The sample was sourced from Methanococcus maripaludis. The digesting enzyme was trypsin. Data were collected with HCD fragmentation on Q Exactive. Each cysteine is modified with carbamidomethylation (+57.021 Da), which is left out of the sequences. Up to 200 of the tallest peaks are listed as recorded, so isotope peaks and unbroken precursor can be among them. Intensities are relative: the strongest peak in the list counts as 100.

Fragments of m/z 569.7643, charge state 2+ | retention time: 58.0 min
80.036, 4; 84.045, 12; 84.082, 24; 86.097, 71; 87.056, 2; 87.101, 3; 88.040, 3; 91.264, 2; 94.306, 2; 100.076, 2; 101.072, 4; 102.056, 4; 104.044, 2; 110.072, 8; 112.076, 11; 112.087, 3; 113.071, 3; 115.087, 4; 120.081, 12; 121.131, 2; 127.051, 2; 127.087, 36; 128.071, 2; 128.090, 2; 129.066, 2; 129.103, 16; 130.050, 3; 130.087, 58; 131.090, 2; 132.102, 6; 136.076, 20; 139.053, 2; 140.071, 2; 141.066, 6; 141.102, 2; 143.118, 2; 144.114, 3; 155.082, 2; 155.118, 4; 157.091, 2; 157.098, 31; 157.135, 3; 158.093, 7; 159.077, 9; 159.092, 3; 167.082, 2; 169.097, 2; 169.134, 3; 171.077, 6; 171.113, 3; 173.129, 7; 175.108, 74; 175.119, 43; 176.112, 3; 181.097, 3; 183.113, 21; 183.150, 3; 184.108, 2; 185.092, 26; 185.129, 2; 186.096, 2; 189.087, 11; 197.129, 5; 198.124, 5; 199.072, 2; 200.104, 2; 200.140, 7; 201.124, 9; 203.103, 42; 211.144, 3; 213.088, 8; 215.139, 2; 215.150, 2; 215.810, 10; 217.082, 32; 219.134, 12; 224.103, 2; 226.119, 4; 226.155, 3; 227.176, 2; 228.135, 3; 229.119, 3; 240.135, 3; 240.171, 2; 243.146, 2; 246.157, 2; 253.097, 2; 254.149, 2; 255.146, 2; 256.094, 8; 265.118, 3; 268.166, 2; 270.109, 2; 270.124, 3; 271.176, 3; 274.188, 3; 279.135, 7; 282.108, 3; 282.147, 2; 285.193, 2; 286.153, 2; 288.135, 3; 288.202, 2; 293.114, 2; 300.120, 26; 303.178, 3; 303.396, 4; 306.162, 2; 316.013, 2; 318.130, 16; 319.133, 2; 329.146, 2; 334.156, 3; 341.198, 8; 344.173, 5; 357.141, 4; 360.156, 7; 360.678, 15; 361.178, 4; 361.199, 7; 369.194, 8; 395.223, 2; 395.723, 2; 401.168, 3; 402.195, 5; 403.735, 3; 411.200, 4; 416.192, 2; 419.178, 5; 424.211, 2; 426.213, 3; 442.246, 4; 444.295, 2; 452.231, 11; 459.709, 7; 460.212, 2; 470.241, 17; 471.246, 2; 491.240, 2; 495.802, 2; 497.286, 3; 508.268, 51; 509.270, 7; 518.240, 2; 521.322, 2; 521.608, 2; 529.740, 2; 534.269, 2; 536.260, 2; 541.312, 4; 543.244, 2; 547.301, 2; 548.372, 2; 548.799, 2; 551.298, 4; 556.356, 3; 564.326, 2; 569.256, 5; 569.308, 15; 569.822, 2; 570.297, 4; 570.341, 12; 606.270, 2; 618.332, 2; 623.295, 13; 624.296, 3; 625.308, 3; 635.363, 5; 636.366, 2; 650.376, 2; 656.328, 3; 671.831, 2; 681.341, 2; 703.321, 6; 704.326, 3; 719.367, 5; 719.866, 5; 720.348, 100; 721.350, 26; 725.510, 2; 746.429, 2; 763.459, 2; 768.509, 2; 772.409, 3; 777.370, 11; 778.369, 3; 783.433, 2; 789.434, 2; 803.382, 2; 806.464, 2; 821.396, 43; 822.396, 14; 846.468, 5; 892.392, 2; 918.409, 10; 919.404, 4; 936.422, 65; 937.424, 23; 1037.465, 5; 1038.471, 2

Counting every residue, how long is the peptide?
The peptide is 9 residues long.

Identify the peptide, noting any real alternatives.
TTDTPDFWR
Conf.: 99%

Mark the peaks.
175.12  y1
361.20  y2
508.27  y3
623.30  y4
720.35  y5
360.68  y5^2
821.40  y6
411.20  y6^2
936.42  y7
1037.47  y8
203.10  b2
318.13  b3
419.18  b4
158.09  y1-17
344.17  y2-17
491.24  y3-17
606.27  y4-17
703.32  y5-17
803.38  y6-18
402.20  y6-18^2
918.41  y7-18
459.71  y7-18^2
185.09  b2-18
300.12  b3-18
401.17  b4-18
175.11  a2
189.09  internal TD-28
199.07  internal TD-18
213.09  internal PD
217.08  internal TD
306.16  internal FW-28
334.16  internal FW
360.16  internal PDF
88.04  D immonium
112.09  R-17 immonium
120.08  F immonium
159.09  W immonium
176.11  a2+i
186.10  b2-18+i
319.13  b3+i
361.18  y5^2+i
460.21  y7-18^2+i
509.27  y3+i
624.30  y4+i
704.33  y5-17+i
721.35  y5+i
822.40  y6+i
937.42  y7+i
1038.47  y8+i

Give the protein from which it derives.
Hydroxymethylglutaryl-CoA synthase (MMP1211, Q6LXY3), residues 183 to 191.

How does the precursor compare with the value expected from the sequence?
The expected m/z is 569.7618, making the error +4.4 ppm.

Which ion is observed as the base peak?
The signal at m/z 720.348 corresponds to y5, namely the last 5 residues (PDFWR), charge 1+.